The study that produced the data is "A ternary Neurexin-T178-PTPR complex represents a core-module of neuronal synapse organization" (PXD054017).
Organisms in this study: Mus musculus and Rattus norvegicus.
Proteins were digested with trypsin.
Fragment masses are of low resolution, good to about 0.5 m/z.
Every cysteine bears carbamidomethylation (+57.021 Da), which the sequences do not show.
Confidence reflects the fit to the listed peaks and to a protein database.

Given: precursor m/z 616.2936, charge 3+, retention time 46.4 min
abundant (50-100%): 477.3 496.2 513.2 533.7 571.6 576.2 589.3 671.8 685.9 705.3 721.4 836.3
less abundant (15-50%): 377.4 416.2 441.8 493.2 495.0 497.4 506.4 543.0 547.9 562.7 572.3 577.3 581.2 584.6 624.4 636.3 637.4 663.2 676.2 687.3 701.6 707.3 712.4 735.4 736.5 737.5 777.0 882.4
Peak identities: {"b7^2+": 441.8, "y4": 477.3, "b4": 496.2, "b8^2+": 506.4, "y9^2+": 547.9, "b9^2+": 572.3, "y5": 576.2, "y5 isotope": 577.3, "b5": 624.4, "b10^2+": 636.3, "b11^2+": 685.9, "y6-H2O": 687.3, "y6": 705.3, "b12^2+": 721.4, "y7": 836.3, "b7": 882.4}
Putative peptide: (-17.03)-QLRDKEEEMEVAMQK [99%]
Modified residues: cyclisation to pyroglutamate on the N-terminus
Elemental formula: C76H127N21O28S2
Theoretical neutral mass: 1845.8601 Da
Mass error: -0.6 ppm
Share of listed intensity explained: 45%
Cleavages seen: 9 of 14
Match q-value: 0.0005
Precursor neutral mass: 1845.859 Da
Residues the ladder does not order: Q1-D4, M13-K15